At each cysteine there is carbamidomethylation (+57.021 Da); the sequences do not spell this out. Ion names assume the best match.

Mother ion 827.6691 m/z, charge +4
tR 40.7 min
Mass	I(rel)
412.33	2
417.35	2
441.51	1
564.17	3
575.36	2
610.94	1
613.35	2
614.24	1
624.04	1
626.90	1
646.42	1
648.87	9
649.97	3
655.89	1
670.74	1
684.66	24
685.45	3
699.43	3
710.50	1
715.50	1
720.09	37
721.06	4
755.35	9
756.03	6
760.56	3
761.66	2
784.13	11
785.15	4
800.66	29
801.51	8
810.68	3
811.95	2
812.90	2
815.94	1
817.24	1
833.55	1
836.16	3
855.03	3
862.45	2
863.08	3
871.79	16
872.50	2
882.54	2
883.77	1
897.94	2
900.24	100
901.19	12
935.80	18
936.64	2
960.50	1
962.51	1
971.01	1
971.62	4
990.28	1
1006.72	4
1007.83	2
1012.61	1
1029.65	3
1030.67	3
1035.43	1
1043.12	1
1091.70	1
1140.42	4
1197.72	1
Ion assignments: y6 699.43, y16^2 800.66, y17^2 +A 836.16, y18^2 +A 871.79, y19^2 +G 900.24, y20^2 +A 935.80, y22^2 +AA 1006.72, y25^3 +PVA 760.56, b14 1029.65, b17^2 +PVA 648.87, b18^2 +A 684.66, b19^2 +A 720.09, b20^2 +A 755.35, b21^2 +G 784.13, b23^2 +AA 855.03
Peptide matches:
#1 GLGGGGGGGAAVAFPVAAAAGAAPSGASATEAEPPKTEK	90%
Formula: C142H227N41O50 | Mass error: -0.2 ppm | Intensity explained: 71% | Cleavages seen: 9 of 38 | Protein's organism: Trypanosoma brucei

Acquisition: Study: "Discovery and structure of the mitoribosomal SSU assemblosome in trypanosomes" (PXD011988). The origin of the sample is Trypanosoma brucei brucei TREU927. Conditions of this sample: strain: TREU927; material: affinity-purified mitoribosomal small subunit assembly intermediate. Cleaved with trypsin. Run on LTQ Orbitrap Elite. The fragment scans are low resolution (about ±0.5 m/z).